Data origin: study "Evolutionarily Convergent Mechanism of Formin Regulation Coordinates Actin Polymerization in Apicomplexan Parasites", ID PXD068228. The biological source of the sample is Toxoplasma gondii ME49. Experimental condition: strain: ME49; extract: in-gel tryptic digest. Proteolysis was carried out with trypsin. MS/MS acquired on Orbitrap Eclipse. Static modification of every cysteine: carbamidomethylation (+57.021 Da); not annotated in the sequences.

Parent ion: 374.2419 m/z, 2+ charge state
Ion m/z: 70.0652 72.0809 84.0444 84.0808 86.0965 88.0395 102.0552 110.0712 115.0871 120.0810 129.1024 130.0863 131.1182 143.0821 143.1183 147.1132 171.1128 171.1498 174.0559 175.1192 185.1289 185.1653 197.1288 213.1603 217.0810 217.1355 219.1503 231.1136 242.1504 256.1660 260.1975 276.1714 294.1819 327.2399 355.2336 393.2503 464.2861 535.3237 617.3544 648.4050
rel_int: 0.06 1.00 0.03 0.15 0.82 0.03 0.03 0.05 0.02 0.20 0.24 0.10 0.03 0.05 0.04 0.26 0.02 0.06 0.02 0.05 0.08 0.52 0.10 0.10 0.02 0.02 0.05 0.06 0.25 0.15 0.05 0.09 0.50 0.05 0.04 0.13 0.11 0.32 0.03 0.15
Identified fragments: 147.1132 (y1); 294.1819 (y2); 393.2503 (y3); 464.2861 (y4); 535.3237 (y5); 648.4050 (y6); 213.1603 (b2); 355.2336 (b4); 129.1024 (y1-H2O); 130.0863 (y1-NH3); 276.1714 (y2-H2O); 185.1653 (a2); 327.2399 (a4); 115.0871 (internal AA-CO); 143.0821 (internal AA); 143.1183 (internal AV-CO); 171.1128 (internal AV); 185.1289 (internal LA); 242.1504 (internal AAV); 256.1660 (internal LAA); 72.0809 (imm(V)); 84.0808 (imm(K-NH3)); 86.0965 (imm(L/I)); 120.0810 (imm(F))
Call: VLAAVFK
Estimated confidence: 99%
Mods: none; Precursor mass error: +0.2 ppm; Bonds covered: 6 of 6; Residues the ladder does not order: none